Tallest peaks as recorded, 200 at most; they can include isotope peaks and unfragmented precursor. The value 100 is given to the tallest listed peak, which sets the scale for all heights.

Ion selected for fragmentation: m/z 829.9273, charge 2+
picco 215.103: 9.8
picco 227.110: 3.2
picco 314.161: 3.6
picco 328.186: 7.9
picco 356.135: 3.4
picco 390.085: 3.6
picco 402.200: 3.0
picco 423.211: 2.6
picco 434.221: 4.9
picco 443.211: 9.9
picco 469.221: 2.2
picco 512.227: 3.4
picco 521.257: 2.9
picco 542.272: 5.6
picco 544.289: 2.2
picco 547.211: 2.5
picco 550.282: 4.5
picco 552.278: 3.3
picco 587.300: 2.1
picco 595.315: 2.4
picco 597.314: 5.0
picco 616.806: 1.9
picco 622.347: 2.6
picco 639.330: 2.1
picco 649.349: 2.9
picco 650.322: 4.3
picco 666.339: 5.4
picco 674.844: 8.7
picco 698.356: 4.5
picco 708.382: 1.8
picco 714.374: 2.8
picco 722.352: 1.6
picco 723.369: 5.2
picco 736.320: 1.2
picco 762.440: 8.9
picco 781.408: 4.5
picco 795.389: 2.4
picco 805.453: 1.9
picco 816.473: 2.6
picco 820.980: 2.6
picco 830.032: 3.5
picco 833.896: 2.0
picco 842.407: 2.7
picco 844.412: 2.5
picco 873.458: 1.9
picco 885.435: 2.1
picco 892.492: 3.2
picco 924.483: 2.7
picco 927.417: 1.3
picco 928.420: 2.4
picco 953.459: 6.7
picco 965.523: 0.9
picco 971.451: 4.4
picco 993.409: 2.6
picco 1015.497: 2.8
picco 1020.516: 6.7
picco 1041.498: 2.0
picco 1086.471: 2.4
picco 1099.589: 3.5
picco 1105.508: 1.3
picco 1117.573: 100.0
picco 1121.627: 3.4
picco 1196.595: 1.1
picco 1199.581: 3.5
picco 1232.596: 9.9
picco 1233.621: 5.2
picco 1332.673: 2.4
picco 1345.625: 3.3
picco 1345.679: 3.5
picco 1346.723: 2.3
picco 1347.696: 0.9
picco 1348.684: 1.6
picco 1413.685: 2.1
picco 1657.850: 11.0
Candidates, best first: {"VDVLDPEELKSESAK": "99%"}
Modifications: none
Formula: C71H119N17O28
Precursor mass error: -0.6 ppm
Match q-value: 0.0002
Organism: Mus musculus
Observed mass: 1657.840 Da
Peak assignments:
* 434.221 = y4
* 521.257 = y5
* 649.349 = y6
* 762.440 = y7
* 1020.516 = y9
* 1117.573 = y10
* 1232.596 = y11
* 616.806 = y11^2
* 1345.679 = y12
* 215.103 = b2
* 542.272 = b5
* 639.330 = b6
* 873.458 = y8-18
* 550.282 = y10-18^2
* 714.374 = y13-17^2
* 328.186 = internal DVL
* 443.211 = internal DVLD

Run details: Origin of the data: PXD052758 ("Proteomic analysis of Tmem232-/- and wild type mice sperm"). Sample source (organism): Mus musculus. Sample details: material: sperm from caudal epididymis; time: 8 weeks old; multiplexed genotypes: Tmem232 knockout and wild type. The sample was digested using trypsin. The experiment used timsTOF Pro as its mass spectrometer. Where isotope peaks gave a fragment's charge, it was converted to its singly charged m/z.